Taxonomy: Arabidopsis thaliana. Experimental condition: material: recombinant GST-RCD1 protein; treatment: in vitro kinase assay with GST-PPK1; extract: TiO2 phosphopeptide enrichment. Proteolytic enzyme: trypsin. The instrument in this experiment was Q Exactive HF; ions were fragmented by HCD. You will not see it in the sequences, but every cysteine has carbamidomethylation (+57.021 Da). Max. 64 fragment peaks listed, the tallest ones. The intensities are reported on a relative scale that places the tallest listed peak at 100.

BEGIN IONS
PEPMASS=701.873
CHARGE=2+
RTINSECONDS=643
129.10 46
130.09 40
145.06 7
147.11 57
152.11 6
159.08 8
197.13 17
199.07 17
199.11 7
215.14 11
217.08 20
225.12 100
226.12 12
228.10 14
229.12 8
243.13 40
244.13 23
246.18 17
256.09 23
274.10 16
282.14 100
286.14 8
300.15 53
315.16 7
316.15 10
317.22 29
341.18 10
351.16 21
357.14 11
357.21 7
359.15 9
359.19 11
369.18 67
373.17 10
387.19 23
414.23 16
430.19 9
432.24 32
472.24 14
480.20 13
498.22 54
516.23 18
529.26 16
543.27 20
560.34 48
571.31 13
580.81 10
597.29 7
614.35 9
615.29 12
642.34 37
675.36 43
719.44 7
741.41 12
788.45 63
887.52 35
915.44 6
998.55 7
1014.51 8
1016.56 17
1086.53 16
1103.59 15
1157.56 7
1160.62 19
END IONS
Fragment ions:
  282.14 b3-H2O
  225.12 b2-H2O
  369.18 b4-H2O
  788.45 y7
  147.11 y1
  498.22 b5-H2O
  300.15 b3
  560.34 y5
  129.10 y1-H2O
  675.36 y6
  243.13 b2
  130.09 y1-NH3
  887.52 y8
  432.24 y4
  317.22 y3
  256.09 internal-GSE-H2O
  387.19 b4
  244.13 internal-DK
  217.08 internal-SE
  1160.62 y11
  516.23 b5
  1016.56 y9
  199.07 internal-SE-H2O
  246.18 y2
  274.10 internal-GSE
  414.23 y4-H2O
  1086.53 b10
  1103.59 y10
  472.24 internal-LDKD
  615.29 b6
  215.14 a2
  359.19 a4
  373.17 internal-GSEV
  316.15 internal-SEV
  580.81 y11²⁺
  430.19 internal-DKDA
  359.15 internal-DKD
  159.08 internal-TG
  229.12 internal-EV
  286.14 internal-DAV
  145.06 internal-GS
  597.29 b6-H2O
  998.55 y9-H2O
  315.16 internal-KDA
  357.21 internal-LDK
  1157.56 b11
Proposed peptides: {"(fo)-LTGSEVLDKDAVK": "90%"}
Formula: C60H103N15O23
Matched intensity: 84%
Neutral mass: 1401.731 Da
Order not fixed by the main ion series: L1-T2